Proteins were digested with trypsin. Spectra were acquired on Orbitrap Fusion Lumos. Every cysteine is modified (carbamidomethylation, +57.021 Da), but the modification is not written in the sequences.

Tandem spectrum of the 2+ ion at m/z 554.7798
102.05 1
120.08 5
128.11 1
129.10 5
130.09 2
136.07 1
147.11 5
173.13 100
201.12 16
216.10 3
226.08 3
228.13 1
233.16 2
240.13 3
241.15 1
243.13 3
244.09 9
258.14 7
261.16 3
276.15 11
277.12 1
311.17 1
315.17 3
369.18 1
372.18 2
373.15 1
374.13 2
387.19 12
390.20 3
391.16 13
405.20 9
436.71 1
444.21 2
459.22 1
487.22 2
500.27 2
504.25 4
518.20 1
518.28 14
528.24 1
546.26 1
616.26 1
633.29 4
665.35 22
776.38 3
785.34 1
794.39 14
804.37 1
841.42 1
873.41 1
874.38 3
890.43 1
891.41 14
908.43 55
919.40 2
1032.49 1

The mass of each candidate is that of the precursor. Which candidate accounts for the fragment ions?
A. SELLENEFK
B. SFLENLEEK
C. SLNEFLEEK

Candidate C. Matching b and y ions: 2 for A, 4 for B and 10 for C.

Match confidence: high
Annotation: y1 = 147.11, y2 = 276.15, y3 = 405.20, y4 = 518.28, y5 = 665.35, y6 = 794.39, y7 = 908.43, b2 = 201.12, b3 = 315.17, b4 = 444.21, y1-H2O = 129.10, y1-NH3 = 130.09, y2-H2O = 258.14, y3-H2O = 387.19, y4-H2O = 500.27, y6-H2O = 776.38, y7-NH3 = 891.41, a2 = 173.13, parent-NH3^2+ = 546.26, internal NE-CO = 216.10, internal NE-H2O = 226.08, internal LN = 228.13, internal FL-CO = 233.16, internal LE = 243.13, internal NE = 244.09, internal FL = 261.16, internal EF = 277.12, internal NEF-H2O = 373.15, internal EFL = 390.20, internal NEF = 391.16, internal LNEF = 504.25, imm E = 102.05, imm F = 120.08